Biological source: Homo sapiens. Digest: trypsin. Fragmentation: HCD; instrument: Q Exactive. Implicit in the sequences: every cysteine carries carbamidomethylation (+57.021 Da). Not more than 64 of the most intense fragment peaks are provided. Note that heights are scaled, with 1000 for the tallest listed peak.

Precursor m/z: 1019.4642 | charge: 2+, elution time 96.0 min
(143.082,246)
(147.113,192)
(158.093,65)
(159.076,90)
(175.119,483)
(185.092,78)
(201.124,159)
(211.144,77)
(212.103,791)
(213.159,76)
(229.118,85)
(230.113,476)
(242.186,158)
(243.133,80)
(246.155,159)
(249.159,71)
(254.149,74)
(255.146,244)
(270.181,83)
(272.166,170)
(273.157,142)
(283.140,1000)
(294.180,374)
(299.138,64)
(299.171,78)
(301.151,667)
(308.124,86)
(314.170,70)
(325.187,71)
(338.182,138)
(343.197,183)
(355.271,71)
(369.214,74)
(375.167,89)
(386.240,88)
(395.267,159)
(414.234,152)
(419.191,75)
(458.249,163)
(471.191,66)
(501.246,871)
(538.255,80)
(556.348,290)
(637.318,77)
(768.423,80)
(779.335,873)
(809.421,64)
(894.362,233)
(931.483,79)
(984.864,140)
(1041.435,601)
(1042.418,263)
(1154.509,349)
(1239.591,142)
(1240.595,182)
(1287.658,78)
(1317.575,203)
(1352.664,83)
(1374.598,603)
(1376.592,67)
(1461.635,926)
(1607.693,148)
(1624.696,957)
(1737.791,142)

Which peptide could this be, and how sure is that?
AASAIYSGYIFDYDYYR
Certainty: firm
Not ruled out: none

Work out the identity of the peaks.
175.119 y1+ +R, 338.182 y2+ +Y, 501.246 y3+ +Y, 779.335 y5+ +YD, 894.362 y6+ +D, 1041.435 y7+ +F, 1154.509 y8+ +I, 1317.575 y9+ +Y, 1374.598 y10+ +G, 1461.635 y11+ +S, 1624.696 y12+ +Y, 1737.791 y13+ +I, 143.082 b2+ +AA, 230.113 b3+ +S, 301.151 b4+ +A, 414.234 b5+ +I, 158.093 y1-NH3+, 212.103 b3-H2O+, 283.140 b4-H2O+, 273.157 a4+, 386.240 a5+, 159.076 internal AS, 308.124 internal YSG, 343.197 internal ASAI